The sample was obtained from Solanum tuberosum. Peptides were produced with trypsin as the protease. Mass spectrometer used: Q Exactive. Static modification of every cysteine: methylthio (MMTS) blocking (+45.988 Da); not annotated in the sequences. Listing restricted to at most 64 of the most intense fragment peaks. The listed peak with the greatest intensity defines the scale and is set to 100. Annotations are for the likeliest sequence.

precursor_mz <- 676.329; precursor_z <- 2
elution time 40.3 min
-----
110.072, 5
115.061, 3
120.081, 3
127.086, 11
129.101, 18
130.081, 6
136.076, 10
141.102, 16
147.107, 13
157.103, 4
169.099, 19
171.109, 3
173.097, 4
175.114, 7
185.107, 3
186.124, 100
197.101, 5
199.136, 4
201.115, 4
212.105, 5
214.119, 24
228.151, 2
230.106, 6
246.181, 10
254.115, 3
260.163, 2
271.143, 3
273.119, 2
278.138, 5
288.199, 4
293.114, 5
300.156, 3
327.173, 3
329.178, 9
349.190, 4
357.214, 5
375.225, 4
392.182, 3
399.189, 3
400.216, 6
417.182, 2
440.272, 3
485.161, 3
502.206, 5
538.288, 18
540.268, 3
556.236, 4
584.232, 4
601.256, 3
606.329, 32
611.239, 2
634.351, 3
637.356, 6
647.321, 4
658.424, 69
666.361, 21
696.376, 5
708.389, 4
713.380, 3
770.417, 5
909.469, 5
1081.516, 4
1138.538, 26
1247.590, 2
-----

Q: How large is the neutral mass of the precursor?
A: It comes to 1350.643 Da, via (m/z − 1.00728) × 2.

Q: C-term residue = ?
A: Residue: lysine (K).

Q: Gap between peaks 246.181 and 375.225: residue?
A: Gap 129.044: glutamate (E), residue mass 129.043.

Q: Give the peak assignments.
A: y2 +VK (246.18) | y3 +E (375.23) | y4 +Y (538.29) | y5 +V (637.36) | y6 +A (708.39) | y8 +SN (909.47) | y10 +GD (1081.52) | y11 +G (1138.54) | b2 +NV (214.12) | b3 +G (271.14) | y1-H2O (129.10) | y3-H2O (357.21) | b3-NH3 (254.12) | a2 (186.12) | internal SNA (273.12) | internal VYE (392.18) | immonium Y (136.08)

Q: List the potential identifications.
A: NVGGDSNAVYEVK [99%]